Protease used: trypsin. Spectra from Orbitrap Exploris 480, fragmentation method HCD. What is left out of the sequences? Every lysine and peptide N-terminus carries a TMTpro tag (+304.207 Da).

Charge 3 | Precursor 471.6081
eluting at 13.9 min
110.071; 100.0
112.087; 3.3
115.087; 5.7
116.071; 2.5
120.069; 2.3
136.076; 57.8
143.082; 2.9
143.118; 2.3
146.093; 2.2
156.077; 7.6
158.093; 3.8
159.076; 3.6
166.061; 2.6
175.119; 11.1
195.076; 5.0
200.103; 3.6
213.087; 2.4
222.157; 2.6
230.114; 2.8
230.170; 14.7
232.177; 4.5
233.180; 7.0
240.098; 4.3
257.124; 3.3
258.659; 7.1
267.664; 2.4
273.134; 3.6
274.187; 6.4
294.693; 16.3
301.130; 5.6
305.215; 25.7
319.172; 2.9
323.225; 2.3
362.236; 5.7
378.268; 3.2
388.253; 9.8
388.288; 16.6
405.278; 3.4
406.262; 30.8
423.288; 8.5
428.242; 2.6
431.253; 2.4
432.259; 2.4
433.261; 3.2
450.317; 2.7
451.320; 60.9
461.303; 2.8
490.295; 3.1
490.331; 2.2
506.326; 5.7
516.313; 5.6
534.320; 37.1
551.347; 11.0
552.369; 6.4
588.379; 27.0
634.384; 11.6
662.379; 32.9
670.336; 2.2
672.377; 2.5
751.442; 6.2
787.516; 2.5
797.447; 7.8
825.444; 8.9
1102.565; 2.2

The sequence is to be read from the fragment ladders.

Precursor: m/z 471.6081; charge: 3+; neutral mass: 1411.802 Da.

Reading the y ions from the C-terminus, with water plus a proton (19.018) as the start:
y1 451.320: +432.302 = K(+304.21)
y2 588.379: +137.059 = H
y3 751.442: +163.063 = Y
Last y ion to whole peptide (MH+): 661.37 = residues not identified by this step

The b series is read from the N-terminus and starts from a proton (1.007):
b1 362.236: +361.229 = G with the terminal +304.21
b2 490.295: +128.059 = Q
b4 662.379: +172.084 = a gap that fits A + T (order open)
b5 825.444: +163.065 = Y
What remains between the final b ion and the whole peptide (MH+, less water)? 569.36 = a gap that fits H + K(+304.21) (order open)

What the steps support is GQ[172.084]YHK; they leave the rest open.

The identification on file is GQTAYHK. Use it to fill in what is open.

TA weighs 172.085, for the gap of 172.084.
Whole peptide: calculated 1411.807 Da, measured 1411.802.

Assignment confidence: very high
Fragment ions:
110.071 imm(H)
136.076 imm(Y)
230.114 QT internal
273.134 YH-CO internal
294.693 y2 2+
301.130 YH internal
305.215 intact tag
362.236 b1
451.320 y1
490.295 b2
588.379 y2
634.384 a4
662.379 b4
751.442 y3
797.447 a5
825.444 b5